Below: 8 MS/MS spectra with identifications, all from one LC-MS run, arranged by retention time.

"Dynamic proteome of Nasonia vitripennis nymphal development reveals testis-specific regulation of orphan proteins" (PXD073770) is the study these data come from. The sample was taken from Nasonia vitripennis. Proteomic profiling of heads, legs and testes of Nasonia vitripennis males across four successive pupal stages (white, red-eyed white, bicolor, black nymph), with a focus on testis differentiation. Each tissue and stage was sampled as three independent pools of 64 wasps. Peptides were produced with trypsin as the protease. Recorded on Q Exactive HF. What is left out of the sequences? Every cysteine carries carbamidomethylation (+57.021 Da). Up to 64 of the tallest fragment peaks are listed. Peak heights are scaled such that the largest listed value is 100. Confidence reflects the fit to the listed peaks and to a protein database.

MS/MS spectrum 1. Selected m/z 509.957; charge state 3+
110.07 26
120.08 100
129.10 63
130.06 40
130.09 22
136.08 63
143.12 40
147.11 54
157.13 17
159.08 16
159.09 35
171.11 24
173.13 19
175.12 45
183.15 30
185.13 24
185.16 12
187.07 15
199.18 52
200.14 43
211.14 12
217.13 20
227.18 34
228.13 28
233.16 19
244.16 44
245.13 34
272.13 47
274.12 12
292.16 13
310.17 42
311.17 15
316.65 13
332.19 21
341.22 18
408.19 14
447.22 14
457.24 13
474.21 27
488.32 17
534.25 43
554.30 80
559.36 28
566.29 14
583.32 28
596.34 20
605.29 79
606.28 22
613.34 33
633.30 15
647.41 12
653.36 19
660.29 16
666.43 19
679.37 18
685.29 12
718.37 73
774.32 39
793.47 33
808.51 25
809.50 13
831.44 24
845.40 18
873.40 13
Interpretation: NLIANGLILASDGQK as its M+1 isotope
Certainty: secure, 99%
Close rivals: nothing close
Theoretical neutral mass: 1525.8464 Da | Matched intensity: 29% | Bonds covered: 10 of 14 | Species: Nasonia vitripennis
Annotation:
110.07 26 unknown
120.08 100 unknown
129.10 63 y1-H2O
130.06 40 unknown
130.09 22 y1-NH3
136.08 63 unknown
143.12 40 unknown
147.11 54 y1
157.13 17 unknown
159.08 16 unknown
159.09 35 unknown
171.11 24 unknown
173.13 19 unknown
175.12 45 unknown
183.15 30 unknown
185.13 24 unknown
185.16 12 unknown
187.07 15 unknown
199.18 52 unknown
200.14 43 a2
211.14 12 unknown
217.13 20 unknown
227.18 34 unknown
228.13 28 b2
233.16 19 unknown
244.16 44 unknown
245.13 34 unknown
272.13 47 unknown
274.12 12 unknown
292.16 13 unknown
310.17 42 unknown
311.17 15 unknown
316.65 13 unknown
332.19 21 y3
341.22 18 b3
408.19 14 unknown
447.22 14 y4
457.24 13 unknown
474.21 27 unknown
488.32 17 unknown
534.25 43 y5
554.30 80 unknown
559.36 28 unknown
566.29 14 b6-NH3
583.32 28 b6
596.34 20 unknown
605.29 79 y6
606.28 22 unknown
613.34 33 unknown
633.30 15 unknown
647.41 12 unknown
653.36 19 unknown
660.29 16 unknown
666.43 19 unknown
679.37 18 b7-NH3
685.29 12 unknown
718.37 73 y7
774.32 39 unknown
793.47 33 unknown
808.51 25 unknown
809.50 13 b8
831.44 24 y8
845.40 18 unknown
873.40 13 unknown

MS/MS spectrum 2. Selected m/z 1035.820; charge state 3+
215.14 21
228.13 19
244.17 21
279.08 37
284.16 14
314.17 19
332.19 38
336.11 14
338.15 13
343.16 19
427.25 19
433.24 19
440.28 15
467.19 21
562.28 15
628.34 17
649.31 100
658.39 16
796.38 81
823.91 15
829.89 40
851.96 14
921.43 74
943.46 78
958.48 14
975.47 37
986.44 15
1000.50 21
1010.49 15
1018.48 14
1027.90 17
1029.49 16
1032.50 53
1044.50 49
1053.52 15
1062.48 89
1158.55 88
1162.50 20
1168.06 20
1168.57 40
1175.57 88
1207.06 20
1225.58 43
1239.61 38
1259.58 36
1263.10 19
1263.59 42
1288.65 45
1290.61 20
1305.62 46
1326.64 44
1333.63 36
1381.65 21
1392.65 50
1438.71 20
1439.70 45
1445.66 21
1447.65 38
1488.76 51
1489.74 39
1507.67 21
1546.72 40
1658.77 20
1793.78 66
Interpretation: LNDPSQDDDDSTVTISLIISEDENGQKR as its M+1 isotope
Certainty: probable, 85%
Close rivals: nothing close
Theoretical neutral mass: 3103.4429 Da | Matched intensity: 31% | Bonds covered: 10 of 27 | Species: Nasonia vitripennis
Annotation:
215.14 21 unknown
228.13 19 b2
244.17 21 unknown
279.08 37 unknown
284.16 14 unknown
314.17 19 unknown
332.19 38 unknown
336.11 14 unknown
338.15 13 unknown
343.16 19 b3
427.25 19 unknown
433.24 19 unknown
440.28 15 unknown
467.19 21 unknown
562.28 15 unknown
628.34 17 unknown
649.31 100 unknown
658.39 16 unknown
796.38 81 unknown
823.91 15 unknown
829.89 40 unknown
851.96 14 y15^2
921.43 74 y25^3
943.46 78 unknown
958.48 14 unknown
975.47 37 y8
986.44 15 unknown
1000.50 21 unknown
1010.49 15 unknown
1018.48 14 unknown
1027.90 17 unknown
1029.49 16 p-H2O^3
1032.50 53 unknown
1044.50 49 unknown
1053.52 15 unknown
1062.48 89 y9
1158.55 88 y10-NH3
1162.50 20 unknown
1168.06 20 y21^2
1168.57 40 y21^2 13C
1175.57 88 y10
1207.06 20 unknown
1225.58 43 y22^2
1239.61 38 unknown
1259.58 36 unknown
1263.10 19 unknown
1263.59 42 unknown
1288.65 45 y11
1290.61 20 unknown
1305.62 46 unknown
1326.64 44 unknown
1333.63 36 unknown
1381.65 21 y25^2
1392.65 50 unknown
1438.71 20 unknown
1439.70 45 unknown
1445.66 21 unknown
1447.65 38 unknown
1488.76 51 y13
1489.74 39 unknown
1507.67 21 unknown
1546.72 40 unknown
1658.77 20 unknown
1793.78 66 unknown

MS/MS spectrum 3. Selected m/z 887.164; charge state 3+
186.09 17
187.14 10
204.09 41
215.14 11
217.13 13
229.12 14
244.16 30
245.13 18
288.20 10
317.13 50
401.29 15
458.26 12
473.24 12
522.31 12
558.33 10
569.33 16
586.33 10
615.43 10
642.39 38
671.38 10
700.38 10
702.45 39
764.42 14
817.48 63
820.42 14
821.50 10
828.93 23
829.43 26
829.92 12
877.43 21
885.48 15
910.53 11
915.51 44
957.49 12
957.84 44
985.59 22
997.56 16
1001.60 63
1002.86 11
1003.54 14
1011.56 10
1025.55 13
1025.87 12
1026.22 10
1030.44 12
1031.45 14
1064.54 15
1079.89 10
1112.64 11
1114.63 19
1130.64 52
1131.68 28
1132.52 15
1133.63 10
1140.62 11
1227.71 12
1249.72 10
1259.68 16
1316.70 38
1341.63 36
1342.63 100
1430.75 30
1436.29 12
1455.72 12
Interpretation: SKKGQLPFVELNGEEIADSTIILR as its M+2 isotope
Certainty: secure, 99%
Close rivals: nothing close
Theoretical neutral mass: 2656.4436 Da | Matched intensity: 41% | Bonds covered: 14 of 23
Annotation:
186.09 17 unknown
187.14 10 unknown
204.09 41 unknown
215.14 11 unknown
217.13 13 unknown
229.12 14 unknown
244.16 30 unknown
245.13 18 unknown
288.20 10 y2
317.13 50 unknown
401.29 15 y3
458.26 12 unknown
473.24 12 PFVE internal
522.31 12 unknown
558.33 10 unknown
569.33 16 unknown
586.33 10 PFVEL internal
615.43 10 y5
642.39 38 b6
671.38 10 b12^2
700.38 10 unknown
702.45 39 y6
764.42 14 b14^2
817.48 63 y7
820.42 14 b15-NH3^2
821.50 10 unknown
828.93 23 b15^2
829.43 26 b15^2 13C
829.92 12 unknown
877.43 21 unknown
885.48 15 b16^2
910.53 11 unknown
915.51 44 unknown
957.49 12 unknown
957.84 44 unknown
985.59 22 b9
997.56 16 unknown
1001.60 63 y9
1002.86 11 unknown
1003.54 14 unknown
1011.56 10 unknown
1025.55 13 unknown
1025.87 12 unknown
1026.22 10 unknown
1030.44 12 unknown
1031.45 14 unknown
1064.54 15 unknown
1079.89 10 unknown
1112.64 11 y10-H2O
1114.63 19 b10
1130.64 52 y10
1131.68 28 unknown
1132.52 15 unknown
1133.63 10 unknown
1140.62 11 unknown
1227.71 12 b11
1249.72 10 unknown
1259.68 16 y11
1316.70 38 y12
1341.63 36 unknown
1342.63 100 unknown
1430.75 30 y13
1436.29 12 unknown
1455.72 12 unknown

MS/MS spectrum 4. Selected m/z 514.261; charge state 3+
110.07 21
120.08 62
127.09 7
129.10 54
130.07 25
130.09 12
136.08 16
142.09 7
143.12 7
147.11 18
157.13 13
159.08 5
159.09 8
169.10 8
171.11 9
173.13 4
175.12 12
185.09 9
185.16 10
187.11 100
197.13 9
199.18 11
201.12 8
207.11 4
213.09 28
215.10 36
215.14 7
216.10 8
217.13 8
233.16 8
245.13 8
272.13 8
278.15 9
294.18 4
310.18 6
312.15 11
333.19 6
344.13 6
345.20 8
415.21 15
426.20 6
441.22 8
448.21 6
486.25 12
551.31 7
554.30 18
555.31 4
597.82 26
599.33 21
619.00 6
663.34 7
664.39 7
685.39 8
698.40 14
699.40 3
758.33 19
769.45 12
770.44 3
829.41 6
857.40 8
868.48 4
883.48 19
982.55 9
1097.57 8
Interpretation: DVMPDVNAVLAHMK as its M+1 isotope
Certainty: secure, 99%
Close rivals: nothing close
Theoretical neutral mass: 1538.7585 Da | Matched intensity: 46% | Bonds covered: 11 of 13 | Species: Nasonia vitripennis
Annotation:
110.07 21 imm H
120.08 62 unknown
127.09 7 unknown
129.10 54 y1-H2O
130.07 25 unknown
130.09 12 y1-NH3
136.08 16 unknown
142.09 7 unknown
143.12 7 unknown
147.11 18 y1
157.13 13 unknown
159.08 5 unknown
159.09 8 unknown
169.10 8 unknown
171.11 9 unknown
173.13 4 unknown
175.12 12 unknown
185.09 9 unknown
185.16 10 unknown
187.11 100 a2
197.13 9 unknown
199.18 11 unknown
201.12 8 unknown
207.11 4 unknown
213.09 28 unknown
215.10 36 b2
215.14 7 unknown
216.10 8 unknown
217.13 8 unknown
233.16 8 unknown
245.13 8 unknown
272.13 8 unknown
278.15 9 y2
294.18 4 unknown
310.18 6 unknown
312.15 11 unknown
333.19 6 unknown
344.13 6 MPD internal
345.20 8 unknown
415.21 15 y3
426.20 6 PDVN internal
441.22 8 unknown
448.21 6 unknown
486.25 12 unknown
551.31 7 unknown
554.30 18 unknown
555.31 4 unknown
597.82 26 y11^2
599.33 21 y5
619.00 6 unknown
663.34 7 y12^2
664.39 7 unknown
685.39 8 unknown
698.40 14 y6
699.40 3 unknown
758.33 19 unknown
769.45 12 y7
770.44 3 unknown
829.41 6 unknown
857.40 8 unknown
868.48 4 unknown
883.48 19 y8
982.55 9 y9
1097.57 8 y10

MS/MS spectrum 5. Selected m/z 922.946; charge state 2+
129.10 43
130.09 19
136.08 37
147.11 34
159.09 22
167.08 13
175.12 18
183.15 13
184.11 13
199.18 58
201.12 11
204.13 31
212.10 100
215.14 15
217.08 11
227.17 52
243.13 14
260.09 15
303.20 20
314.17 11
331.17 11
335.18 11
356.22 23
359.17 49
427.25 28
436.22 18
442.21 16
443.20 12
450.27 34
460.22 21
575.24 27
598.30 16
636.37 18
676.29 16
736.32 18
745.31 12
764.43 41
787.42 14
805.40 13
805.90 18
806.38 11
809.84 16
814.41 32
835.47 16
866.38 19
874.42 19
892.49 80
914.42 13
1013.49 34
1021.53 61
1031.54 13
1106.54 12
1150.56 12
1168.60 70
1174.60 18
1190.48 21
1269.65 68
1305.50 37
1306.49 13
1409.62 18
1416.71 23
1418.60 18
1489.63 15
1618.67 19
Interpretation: TDPNFTFEGAGASVFGVK as its M+1 isotope
Certainty: secure, 99%
Close rivals: nothing close
Theoretical neutral mass: 1842.8788 Da | Matched intensity: 44% | Bonds covered: 12 of 17 | Species: Nasonia vitripennis
Annotation:
129.10 43 y1-H2O
130.09 19 y1-NH3
136.08 37 unknown
147.11 34 y1
159.09 22 unknown
167.08 13 unknown
175.12 18 unknown
183.15 13 unknown
184.11 13 unknown
199.18 58 unknown
201.12 11 unknown
204.13 31 unknown
212.10 100 unknown
215.14 15 unknown
217.08 11 b2
227.17 52 unknown
243.13 14 unknown
260.09 15 unknown
303.20 20 y3
314.17 11 unknown
331.17 11 unknown
335.18 11 unknown
356.22 23 unknown
359.17 49 PNF internal
427.25 28 unknown
436.22 18 unknown
442.21 16 unknown
443.20 12 unknown
450.27 34 y4
460.22 21 PNFT internal
575.24 27 b5
598.30 16 unknown
636.37 18 y6
676.29 16 b6
736.32 18 unknown
745.31 12 unknown
764.43 41 y8
787.42 14 unknown
805.40 13 y16-H2O^2
805.90 18 y16-NH3^2
806.38 11 unknown
809.84 16 unknown
814.41 32 y16^2
835.47 16 y9
866.38 19 unknown
874.42 19 unknown
892.49 80 y10
914.42 13 unknown
1013.49 34 unknown
1021.53 61 y11
1031.54 13 unknown
1106.54 12 unknown
1150.56 12 unknown
1168.60 70 y12
1174.60 18 unknown
1190.48 21 unknown
1269.65 68 y13
1305.50 37 unknown
1306.49 13 unknown
1409.62 18 unknown
1416.71 23 y14
1418.60 18 unknown
1489.63 15 unknown
1618.67 19 unknown

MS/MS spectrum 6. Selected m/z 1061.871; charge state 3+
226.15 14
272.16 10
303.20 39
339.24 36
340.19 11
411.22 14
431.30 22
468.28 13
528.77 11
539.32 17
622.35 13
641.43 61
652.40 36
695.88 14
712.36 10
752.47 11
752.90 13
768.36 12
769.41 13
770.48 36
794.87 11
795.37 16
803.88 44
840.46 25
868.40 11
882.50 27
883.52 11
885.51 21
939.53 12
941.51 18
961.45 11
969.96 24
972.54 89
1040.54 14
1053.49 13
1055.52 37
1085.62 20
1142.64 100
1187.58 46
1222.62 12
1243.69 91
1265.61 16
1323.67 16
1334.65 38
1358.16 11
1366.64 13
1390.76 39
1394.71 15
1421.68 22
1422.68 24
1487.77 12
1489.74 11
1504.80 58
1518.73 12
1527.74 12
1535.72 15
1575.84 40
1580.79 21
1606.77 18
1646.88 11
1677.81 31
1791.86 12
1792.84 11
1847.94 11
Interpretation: KPLEALGMTDMFSNAANFTGISDEPLKVGK as its M+2 isotope
Certainty: secure, 99%
Close rivals: nothing close
Theoretical neutral mass: 3180.5835 Da | Matched intensity: 85% | Bonds covered: 25 of 29
Annotation:
226.15 14 b2
272.16 10 TGI internal
303.20 39 y3
339.24 36 b3
340.19 11 PLE internal
411.22 14 PLEA internal
431.30 22 y4
468.28 13 b4
528.77 11 b10^2
539.32 17 b5
622.35 13 y12^2
641.43 61 y6
652.40 36 b6
695.88 14 y13^2
712.36 10 unknown
752.47 11 y7-H2O
752.90 13 y14^2
768.36 12 b14^2
769.41 13 unknown
770.48 36 y7
794.87 11 b15-H2O^2
795.37 16 b15-NH3^2
803.88 44 b15^2
840.46 25 b8
868.40 11 unknown
882.50 27 unknown
883.52 11 unknown
885.51 21 y8
939.53 12 unknown
941.51 18 b9
961.45 11 b18-NH3^2
969.96 24 b18^2
972.54 89 y9
1040.54 14 unknown
1053.49 13 unknown
1055.52 37 p-NH3^3
1085.62 20 y10
1142.64 100 y11
1187.58 46 b11
1222.62 12 unknown
1243.69 91 y12
1265.61 16 y24^2
1323.67 16 unknown
1334.65 38 b12
1358.16 11 unknown
1366.64 13 unknown
1390.76 39 y13
1394.71 15 unknown
1421.68 22 b13
1422.68 24 b13 13C
1487.77 12 y14-NH3
1489.74 11 b28^2
1504.80 58 y14
1518.73 12 y29-NH3^2
1527.74 12 unknown
1535.72 15 b14
1575.84 40 y15
1580.79 21 unknown
1606.77 18 b15
1646.88 11 y16
1677.81 31 b16
1791.86 12 unknown
1792.84 11 unknown
1847.94 11 y18

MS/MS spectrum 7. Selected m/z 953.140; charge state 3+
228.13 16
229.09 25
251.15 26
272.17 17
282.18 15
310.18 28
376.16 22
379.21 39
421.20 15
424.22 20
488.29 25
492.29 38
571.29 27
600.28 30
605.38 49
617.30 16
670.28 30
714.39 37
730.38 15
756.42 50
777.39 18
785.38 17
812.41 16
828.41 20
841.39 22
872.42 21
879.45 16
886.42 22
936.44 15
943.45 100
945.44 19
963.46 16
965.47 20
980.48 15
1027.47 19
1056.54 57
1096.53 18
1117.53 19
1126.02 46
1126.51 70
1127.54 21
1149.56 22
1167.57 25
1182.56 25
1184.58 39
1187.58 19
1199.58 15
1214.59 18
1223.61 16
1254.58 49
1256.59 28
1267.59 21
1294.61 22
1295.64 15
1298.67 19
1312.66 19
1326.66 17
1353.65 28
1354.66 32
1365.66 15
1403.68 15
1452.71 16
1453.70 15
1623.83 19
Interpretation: IQHLIPDNVEDEVVGTMHFIEEYK as its M+2 isotope
Certainty: probable, 90%
Close rivals: nothing close
Theoretical neutral mass: 2854.3847 Da | Matched intensity: 30% | Bonds covered: 10 of 23 | Species: Nasonia vitripennis
Annotation:
228.13 16 unknown
229.09 25 unknown
251.15 26 unknown
272.17 17 unknown
282.18 15 unknown
310.18 28 y2
376.16 22 unknown
379.21 39 b3
421.20 15 unknown
424.22 20 unknown
488.29 25 unknown
492.29 38 b4
571.29 27 unknown
600.28 30 unknown
605.38 49 b5
617.30 16 unknown
670.28 30 unknown
714.39 37 unknown
730.38 15 unknown
756.42 50 unknown
777.39 18 unknown
785.38 17 unknown
812.41 16 unknown
828.41 20 y6
841.39 22 unknown
872.42 21 unknown
879.45 16 unknown
886.42 22 unknown
936.44 15 unknown
943.45 100 unknown
945.44 19 unknown
963.46 16 unknown
965.47 20 y7
980.48 15 unknown
1027.47 19 unknown
1056.54 57 unknown
1096.53 18 y8
1117.53 19 unknown
1126.02 46 y19^2
1126.51 70 y19^2 13C
1127.54 21 unknown
1149.56 22 unknown
1167.57 25 unknown
1182.56 25 y20^2
1184.58 39 unknown
1187.58 19 unknown
1199.58 15 unknown
1214.59 18 unknown
1223.61 16 unknown
1254.58 49 y10
1256.59 28 unknown
1267.59 21 unknown
1294.61 22 unknown
1295.64 15 unknown
1298.67 19 unknown
1312.66 19 unknown
1326.66 17 unknown
1353.65 28 y11
1354.66 32 y11 13C
1365.66 15 unknown
1403.68 15 b12
1452.71 16 y12
1453.70 15 unknown
1623.83 19 unknown

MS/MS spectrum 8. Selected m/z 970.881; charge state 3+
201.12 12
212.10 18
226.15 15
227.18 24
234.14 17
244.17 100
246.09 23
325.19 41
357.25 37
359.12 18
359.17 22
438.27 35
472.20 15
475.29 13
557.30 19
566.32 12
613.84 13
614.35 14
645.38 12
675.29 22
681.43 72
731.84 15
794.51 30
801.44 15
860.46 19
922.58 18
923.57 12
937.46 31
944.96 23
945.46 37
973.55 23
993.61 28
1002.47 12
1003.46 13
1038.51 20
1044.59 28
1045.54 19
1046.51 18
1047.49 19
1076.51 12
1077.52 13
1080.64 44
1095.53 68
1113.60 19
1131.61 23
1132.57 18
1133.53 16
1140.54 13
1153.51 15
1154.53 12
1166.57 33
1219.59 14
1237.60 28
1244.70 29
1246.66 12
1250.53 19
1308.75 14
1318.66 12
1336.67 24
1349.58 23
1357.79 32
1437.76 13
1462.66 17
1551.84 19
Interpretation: KGAALGFSQLASLINEDLSAQLPNIIPK as its M+2 isotope
Certainty: secure, 99%
Close rivals: nothing close
Theoretical neutral mass: 2907.6070 Da | Matched intensity: 53% | Bonds covered: 15 of 27
Annotation:
201.12 12 SL internal
212.10 18 PN internal
226.15 15 y2-H2O
227.18 24 LI internal
234.14 17 unknown
244.17 100 y2
246.09 23 unknown
325.19 41 LPN internal
357.25 37 y3
359.12 18 NED internal
359.17 22 unknown
438.27 35 LPNI internal
472.20 15 INED internal
475.29 13 unknown
557.30 19 b12-H2O^2
566.32 12 b12^2
613.84 13 b13-H2O^2
614.35 14 b13-NH3^2
645.38 12 b7
675.29 22 unknown
681.43 72 y6
731.84 15 unknown
794.51 30 y7
801.44 15 unknown
860.46 19 b9
922.58 18 y8
923.57 12 unknown
937.46 31 unknown
944.96 23 unknown
945.46 37 unknown
973.55 23 b10
993.61 28 y9
1002.47 12 unknown
1003.46 13 unknown
1038.51 20 unknown
1044.59 28 b11
1045.54 19 unknown
1046.51 18 unknown
1047.49 19 unknown
1076.51 12 unknown
1077.52 13 unknown
1080.64 44 y10
1095.53 68 unknown
1113.60 19 b12-H2O
1131.61 23 b12
1132.57 18 unknown
1133.53 16 unknown
1140.54 13 unknown
1153.51 15 unknown
1154.53 12 unknown
1166.57 33 unknown
1219.59 14 unknown
1237.60 28 unknown
1244.70 29 b13
1246.66 12 unknown
1250.53 19 unknown
1308.75 14 y12
1318.66 12 unknown
1336.67 24 unknown
1349.58 23 unknown
1357.79 32 b14
1437.76 13 unknown
1462.66 17 unknown
1551.84 19 y14